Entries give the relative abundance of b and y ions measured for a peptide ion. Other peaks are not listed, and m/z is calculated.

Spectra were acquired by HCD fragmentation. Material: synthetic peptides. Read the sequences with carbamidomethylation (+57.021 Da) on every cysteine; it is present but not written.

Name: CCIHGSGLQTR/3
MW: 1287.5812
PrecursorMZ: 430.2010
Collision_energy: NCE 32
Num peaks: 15
175.119 619 y1
276.167 410 y2
286.109 280 b4++
314.620 50 b5++
321.069 170 b2
404.225 949 y3
428.225 709 y8++
434.153 90 b3
517.309 250 y4
564.783 140 y10++
574.331 460 y5
661.363 310 y6
718.384 999 y7
772.286 90 b7
855.443 250 y8

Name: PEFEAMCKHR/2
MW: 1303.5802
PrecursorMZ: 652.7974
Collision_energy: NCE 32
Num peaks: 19
175.119 370 y1
227.103 999 b2
312.178 290 y2
374.171 240 b3
401.694 90 y6++
440.273 120 y3
466.215 70 y7++
503.214 150 b4
539.750 519 y8++
574.251 110 b5
600.303 290 y4
604.271 270 y9++
705.291 40 b6
731.344 380 y5
802.381 689 y6
931.424 500 y7
993.417 40 b8
1078.492 899 y8
1207.535 300 y9

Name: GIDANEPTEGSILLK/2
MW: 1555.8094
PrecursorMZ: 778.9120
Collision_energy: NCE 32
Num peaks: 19
147.113 190 y1
171.113 180 b2
260.197 200 y2
286.140 410 b3
357.177 80 b4
373.281 170 y3
471.220 40 b5
479.284 70 y9++
486.365 60 y4
573.397 40 y5
600.262 120 b6
630.419 160 y6
759.461 70 y7
860.509 60 y8
957.562 999 y9
1086.604 120 y10
1200.647 130 y11
1271.684 30 y12
1386.711 80 y13

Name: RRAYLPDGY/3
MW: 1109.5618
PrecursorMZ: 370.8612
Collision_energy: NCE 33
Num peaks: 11
157.108 80 b2++
182.081 490 y1
192.627 100 b3++
239.103 110 y2
274.159 290 b4++
330.701 779 b5++
379.227 110 b6++
436.741 999 b7++
465.251 180 b8++
547.310 60 b4
660.394 90 b5

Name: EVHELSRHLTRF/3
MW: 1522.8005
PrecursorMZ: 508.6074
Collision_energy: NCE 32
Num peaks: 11
166.086 241 y1
322.187 48 y2
348.172 181 b6++
366.177 108 b3
423.235 48 y3
458.759 132 y7++
515.301 385 y8++
579.823 914 y9++
648.352 999 y10++
673.378 120 y5
679.868 84 b11++

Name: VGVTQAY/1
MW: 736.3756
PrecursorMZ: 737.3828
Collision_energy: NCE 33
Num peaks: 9
157.097 473 b2
182.081 999 y1
253.118 197 y2
256.166 933 b3
357.213 868 b4
381.177 473 y3
482.225 434 y4
485.272 565 b5
556.309 670 b6

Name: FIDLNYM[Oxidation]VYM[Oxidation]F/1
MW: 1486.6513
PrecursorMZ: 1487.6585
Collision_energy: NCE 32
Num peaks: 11
261.160 240 b2
313.122 549 y2
376.187 999 b3
476.185 529 y3
489.271 150 b4
575.253 80 y4
603.314 270 b5
722.289 140 y5
766.377 579 b6
913.412 260 b7
1012.481 90 b8

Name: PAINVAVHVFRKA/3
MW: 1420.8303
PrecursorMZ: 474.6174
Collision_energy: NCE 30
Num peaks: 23
169.097 579 b2
282.181 110 b3
374.251 70 y3
379.227 519 y6++
396.224 150 b4
401.732 260 b8++
428.761 100 y7++
451.266 130 b9++
464.280 200 y8++
495.293 160 b5
513.814 170 y9++
521.319 400 y4
566.330 140 b6
570.835 529 y10++
620.388 509 y5
627.378 909 y11++
662.896 999 y12++
665.398 100 b7
757.447 559 y6
856.515 280 y7
927.552 270 y8
1026.621 70 y9
1140.664 40 y10

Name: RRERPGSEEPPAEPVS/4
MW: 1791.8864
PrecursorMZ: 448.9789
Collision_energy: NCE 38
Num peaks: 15
106.050 120 y1
205.118 10 y2
302.171 40 y3
313.210 20 b2
323.506 30 b8+++
366.520 210 b9+++
398.871 999 b10+++
431.222 40 b11+++
454.901 20 b12+++
484.755 90 b8++
549.276 330 b9++
597.802 280 b10++
646.329 40 b11++
681.847 150 b12++
746.369 30 b13++

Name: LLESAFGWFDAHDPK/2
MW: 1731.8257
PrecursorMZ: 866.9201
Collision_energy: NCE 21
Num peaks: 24
147.113 20 y1
227.175 80 b2
244.166 999 y2
356.218 50 b3
359.193 60 y3
514.287 90 b5
567.289 20 y5
661.356 70 b6
682.315 30 y6
689.315 90 y12++
718.377 20 b7
753.836 210 y13++
810.378 30 y14++
829.384 130 y7
904.456 30 b8
1015.463 60 y8
1072.485 180 y9
1166.552 20 b10
1219.553 150 y10
1290.590 20 y11
1374.648 20 b12
1377.622 30 y12
1489.675 440 b13
1506.665 30 y13

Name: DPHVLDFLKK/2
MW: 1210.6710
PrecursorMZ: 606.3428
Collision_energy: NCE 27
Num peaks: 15
147.113 40 y1
275.208 20 y2
350.146 30 b3
449.214 20 b4
500.303 629 y8++
535.360 40 y4
548.829 999 y9++
562.298 30 b5
650.387 20 y5
677.325 10 b6
763.471 90 y6
824.394 10 b7
862.540 80 y7
937.478 20 b8
999.599 20 y8